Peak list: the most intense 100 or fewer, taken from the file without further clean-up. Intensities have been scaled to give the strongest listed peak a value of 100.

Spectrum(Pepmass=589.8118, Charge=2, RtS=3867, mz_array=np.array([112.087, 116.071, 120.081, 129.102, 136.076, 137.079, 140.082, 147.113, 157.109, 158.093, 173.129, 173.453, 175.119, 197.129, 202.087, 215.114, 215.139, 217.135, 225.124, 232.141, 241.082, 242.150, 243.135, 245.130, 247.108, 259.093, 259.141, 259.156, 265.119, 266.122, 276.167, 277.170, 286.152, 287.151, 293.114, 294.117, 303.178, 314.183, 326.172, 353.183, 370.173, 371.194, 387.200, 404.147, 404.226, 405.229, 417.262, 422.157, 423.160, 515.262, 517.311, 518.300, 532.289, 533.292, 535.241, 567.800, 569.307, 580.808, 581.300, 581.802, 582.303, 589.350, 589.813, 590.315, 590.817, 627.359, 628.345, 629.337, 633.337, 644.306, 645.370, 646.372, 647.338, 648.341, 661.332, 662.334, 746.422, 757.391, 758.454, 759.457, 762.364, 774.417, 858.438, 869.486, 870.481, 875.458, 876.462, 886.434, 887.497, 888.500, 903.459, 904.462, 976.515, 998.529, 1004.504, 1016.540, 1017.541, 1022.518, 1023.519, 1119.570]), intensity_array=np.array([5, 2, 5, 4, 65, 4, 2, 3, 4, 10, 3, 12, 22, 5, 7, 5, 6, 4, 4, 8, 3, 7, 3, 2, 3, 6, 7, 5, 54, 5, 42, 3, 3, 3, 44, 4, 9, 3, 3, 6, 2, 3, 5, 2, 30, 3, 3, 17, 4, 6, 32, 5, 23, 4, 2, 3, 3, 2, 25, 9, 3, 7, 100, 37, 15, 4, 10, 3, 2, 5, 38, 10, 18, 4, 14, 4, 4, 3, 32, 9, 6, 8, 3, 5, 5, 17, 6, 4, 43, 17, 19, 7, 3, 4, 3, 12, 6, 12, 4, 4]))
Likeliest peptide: RFIDELETR
Certainty: 99%
Formula: C51H83N15O17 | Explained intensity: 43% | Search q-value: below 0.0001 | Observed mass: 1177.609 Da | Order not fixed by the main ion series: F2-I3
Annotation: 175.119 -> y(1), 276.167 -> y(2), 647.338 -> y(5), 762.364 -> y(6), 1022.518 -> y(8), 417.262 -> b(3), 532.289 -> b(4), 661.332 -> b(5), 774.417 -> b(6), 903.459 -> b(7), 1004.504 -> b(8), 157.109 -> y(1)-H2O, 158.093 -> y(1)-NH3, 259.141 -> y(2)-NH3, 387.200 -> y(3)-H2O, 287.151 -> b(2)-NH3, 515.262 -> b(4)-NH3, 644.306 -> b(5)-NH3, 757.391 -> b(6)-NH3, 886.434 -> b(7)-NH3, 633.337 -> a(5), 746.422 -> a(6), 875.458 -> a(7), 976.515 -> a(8), 580.808 -> precursor-H2O^2, 581.300 -> precursor-NH3^2, 589.813 -> precursor^2, 112.087 -> imm. R-NH3, 120.081 -> imm. F, 277.170 -> y(2)+i, 533.292 -> b(4)+i, 581.802 -> precursor-NH3^2+i, 582.303 -> precursor-NH3^2+2i, 590.315 -> precursor^2+i, 590.817 -> precursor^2+2i, 648.341 -> y(5)+i, 662.334 -> b(5)+i, 876.462 -> a(7)+i, 904.462 -> b(7)+i, 1023.519 -> y(8)+i
Another precursor seems to contribute: YEELQITAGR, charge 2, m/z 590.30; its peaks: 232.141 -> y(2), 293.114 -> b(2), 303.178 -> y(3), 404.226 -> y(4), 422.157 -> b(3), 517.311 -> y(5), 535.241 -> b(4), 645.370 -> y(6), 758.454 -> y(7), 887.497 -> y(8), 1016.540 -> y(9)

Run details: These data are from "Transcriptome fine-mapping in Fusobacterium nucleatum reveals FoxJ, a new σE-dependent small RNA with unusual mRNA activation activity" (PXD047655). Sample species: Fusobacterium nucleatum subsp. nucleatum ATCC 23726. Recorded for this sample: strain: ATCC 23726; material: cells; genome: NZ_CP028109.1. Peptides were produced with trypsin as the protease. Spectra were recorded on Orbitrap Fusion using HCD fragmentation.